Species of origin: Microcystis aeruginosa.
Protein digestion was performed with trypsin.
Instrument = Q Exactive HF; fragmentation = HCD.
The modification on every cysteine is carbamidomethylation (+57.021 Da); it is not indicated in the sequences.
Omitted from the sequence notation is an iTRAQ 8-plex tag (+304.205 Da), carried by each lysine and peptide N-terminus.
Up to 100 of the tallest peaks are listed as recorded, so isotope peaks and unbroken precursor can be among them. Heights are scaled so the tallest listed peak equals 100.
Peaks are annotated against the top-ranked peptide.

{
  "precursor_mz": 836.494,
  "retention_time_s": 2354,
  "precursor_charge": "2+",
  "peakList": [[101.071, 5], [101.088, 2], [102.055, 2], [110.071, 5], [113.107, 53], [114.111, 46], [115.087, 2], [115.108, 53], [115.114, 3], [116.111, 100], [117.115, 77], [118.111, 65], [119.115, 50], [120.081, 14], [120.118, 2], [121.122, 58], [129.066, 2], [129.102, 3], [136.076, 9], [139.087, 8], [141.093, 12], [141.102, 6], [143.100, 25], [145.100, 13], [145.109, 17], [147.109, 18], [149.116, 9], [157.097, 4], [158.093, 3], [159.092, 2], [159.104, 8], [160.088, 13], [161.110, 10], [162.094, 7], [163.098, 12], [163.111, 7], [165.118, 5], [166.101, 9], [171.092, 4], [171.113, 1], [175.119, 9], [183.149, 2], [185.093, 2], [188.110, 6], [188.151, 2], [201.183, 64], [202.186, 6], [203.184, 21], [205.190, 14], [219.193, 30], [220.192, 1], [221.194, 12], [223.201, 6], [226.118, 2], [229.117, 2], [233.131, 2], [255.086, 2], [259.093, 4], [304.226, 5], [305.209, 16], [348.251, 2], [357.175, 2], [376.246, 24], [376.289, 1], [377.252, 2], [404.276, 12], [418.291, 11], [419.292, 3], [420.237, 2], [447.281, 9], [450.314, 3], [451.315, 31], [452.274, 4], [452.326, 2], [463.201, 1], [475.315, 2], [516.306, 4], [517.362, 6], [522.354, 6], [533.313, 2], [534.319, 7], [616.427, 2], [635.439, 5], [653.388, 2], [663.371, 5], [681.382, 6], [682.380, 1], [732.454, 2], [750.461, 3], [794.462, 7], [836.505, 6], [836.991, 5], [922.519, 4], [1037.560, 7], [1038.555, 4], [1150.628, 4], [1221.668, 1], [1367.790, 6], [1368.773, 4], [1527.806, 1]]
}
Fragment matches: y1 +K 451.315, y2 +A 522.354, y3 +L 635.439, y4 +D 750.461, b1 +A 376.246, b2 +A 447.281, b3 +S 534.319, b4 +F 681.382, b5 +L 794.462, b6 +Q 922.519, b7 +D 1037.560, b8 +L 1150.628, b9 +A 1221.668, y4-H2O 732.454, b3-H2O 516.306, b4-H2O 663.371, a1 348.251, a4 653.388, imm Q 101.071, intact tag 305.209, reporter ion 113.107, reporter ion 114.111, reporter ion 115.108, reporter ion 115.114, reporter ion 116.111, reporter ion 117.115, reporter ion 118.111, reporter ion 119.115, reporter ion 120.118, reporter ion 121.122, b1 M+1 377.252, b4 M+1 682.380, b7 M+1 1038.555
Possible identities: {"AASFLQDLAK": 0.99}
Calculated mass: 1670.9817 Da
Share of listed intensity explained: 57%
Cleavages seen: 9 of 9
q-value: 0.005
Organism: Microcystis aeruginosa
Observed mass: 1670.973 Da
Specificity: one end was not made by the enzyme